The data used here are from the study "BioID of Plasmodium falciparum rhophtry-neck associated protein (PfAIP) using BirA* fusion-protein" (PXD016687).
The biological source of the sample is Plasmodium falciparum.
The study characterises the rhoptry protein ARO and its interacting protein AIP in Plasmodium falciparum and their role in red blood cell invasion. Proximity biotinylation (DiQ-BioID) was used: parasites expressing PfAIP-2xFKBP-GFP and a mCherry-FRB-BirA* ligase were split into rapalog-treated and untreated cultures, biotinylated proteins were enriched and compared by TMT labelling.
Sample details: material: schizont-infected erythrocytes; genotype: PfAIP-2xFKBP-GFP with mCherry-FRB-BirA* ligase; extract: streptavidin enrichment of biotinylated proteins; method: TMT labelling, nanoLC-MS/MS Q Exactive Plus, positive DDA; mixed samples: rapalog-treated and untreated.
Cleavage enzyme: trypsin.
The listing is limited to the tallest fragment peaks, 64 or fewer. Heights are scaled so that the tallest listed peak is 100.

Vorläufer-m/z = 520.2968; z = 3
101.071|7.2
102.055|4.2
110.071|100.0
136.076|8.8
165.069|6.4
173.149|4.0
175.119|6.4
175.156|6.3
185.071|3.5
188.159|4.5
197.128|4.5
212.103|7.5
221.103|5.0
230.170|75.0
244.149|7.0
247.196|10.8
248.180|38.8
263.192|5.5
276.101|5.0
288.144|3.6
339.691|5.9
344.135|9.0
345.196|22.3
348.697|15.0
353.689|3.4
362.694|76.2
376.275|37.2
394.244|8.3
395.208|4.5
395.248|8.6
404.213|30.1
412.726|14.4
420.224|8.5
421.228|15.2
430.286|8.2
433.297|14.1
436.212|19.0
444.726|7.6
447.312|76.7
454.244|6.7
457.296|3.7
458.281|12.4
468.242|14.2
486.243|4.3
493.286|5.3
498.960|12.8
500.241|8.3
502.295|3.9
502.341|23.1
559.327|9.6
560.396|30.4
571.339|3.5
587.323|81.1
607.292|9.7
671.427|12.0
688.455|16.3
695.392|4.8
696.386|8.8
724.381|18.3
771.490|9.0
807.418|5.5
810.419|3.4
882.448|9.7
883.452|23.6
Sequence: [+229.1629]-DIEHM[+15.9949]QIAK[+229.1629]
Confidence: high
Chemical formula: C62[13C]8H117N15[15N]2O20S; Mass error: +6.1 ppm; Source protein: Uncharacterized protein (PF3D7_1142300, Q8IHU2); Position in protein: 1540-1548; Species: Plasmodium falciparum
Peak annotations: {"imm(Q)": 101.071, "imm(E)": 102.055, "imm(H)": 110.071, "intact tag": 230.170, "M[+15.9949]Q internal": 276.101, "b1": 345.196, "b4-H2O 2+": 353.689, "b4 2+": 362.694, "y1": 376.275, "a2": 430.286, "b5 2+": 436.212, "y2": 447.312, "b2": 458.281, "precursor-CH4SO 3+": 498.960, "b6 2+": 500.241, "a3": 559.327, "y3": 560.396, "b3": 587.323, "y4-NH3": 671.427, "y4": 688.455, "a4": 696.386, "b4": 724.381, "y5-CH4SO": 771.490, "b5-CH4SO": 807.418}